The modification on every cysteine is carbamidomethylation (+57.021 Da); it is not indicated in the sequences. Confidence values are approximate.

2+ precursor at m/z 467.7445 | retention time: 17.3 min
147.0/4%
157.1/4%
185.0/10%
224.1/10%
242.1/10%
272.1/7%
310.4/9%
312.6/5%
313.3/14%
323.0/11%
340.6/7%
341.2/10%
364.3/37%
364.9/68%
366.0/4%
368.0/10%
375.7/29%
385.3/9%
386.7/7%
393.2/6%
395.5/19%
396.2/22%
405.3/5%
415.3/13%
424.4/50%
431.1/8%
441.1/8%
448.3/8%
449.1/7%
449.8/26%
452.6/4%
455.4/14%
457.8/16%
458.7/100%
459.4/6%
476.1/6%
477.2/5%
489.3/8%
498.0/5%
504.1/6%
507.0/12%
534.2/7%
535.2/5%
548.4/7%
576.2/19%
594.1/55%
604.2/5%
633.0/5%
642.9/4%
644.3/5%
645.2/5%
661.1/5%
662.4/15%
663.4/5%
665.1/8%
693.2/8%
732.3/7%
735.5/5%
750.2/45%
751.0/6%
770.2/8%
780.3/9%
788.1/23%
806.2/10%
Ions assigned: [(147.0, "y1 +K"), (431.1, "y3 +FH"), (594.1, "y4 +Y"), (693.2, "y5 +V"), (750.2, "y6 +G"), (375.7, "y6++"), (424.4, "y7++ +P"), (185.0, "b2 +SP"), (242.1, "b3 +G"), (341.2, "b4 +V"), (504.1, "b5 +Y"), (224.1, "b3-H2O"), (323.0, "b4-H2O"), (770.2, "b7-H2O"), (157.1, "a2"), (458.7, "precursor-H2O++"), (751.0, "y6 isotope")]
Top hit: SPGVYFHK
Estimated confidence: 99%
Other candidates: nothing close
Formula: C45H63N11O11; Precursor mass error: +3.8 ppm; Bond coverage: 6 of 7; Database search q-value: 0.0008; From protein: DNA-directed RNA polymerase subunit beta (rpoB, A0A2T5IJE2); Taxon: Trichococcus patagoniensis; Measured neutral mass: 933.474 Da

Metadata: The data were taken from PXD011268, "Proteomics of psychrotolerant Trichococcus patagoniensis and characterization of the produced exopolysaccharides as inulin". Sample from Trichococcus patagoniensis. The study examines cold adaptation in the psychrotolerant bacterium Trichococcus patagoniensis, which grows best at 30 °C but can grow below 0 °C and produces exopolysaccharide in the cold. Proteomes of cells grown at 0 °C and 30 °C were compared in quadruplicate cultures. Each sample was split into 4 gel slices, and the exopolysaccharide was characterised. Sample conditions: strain: DSM 18806T; material: cells; treatment: growth at 0 °C; extract: French press lysate, in-gel tryptic digest; fraction: gel slice a. The proteins were cleaved with trypsin. How were the spectra acquired? On LTQ Orbitrap, using CID. Low-resolution MS/MS; allow 0.5 m/z on fragment masses.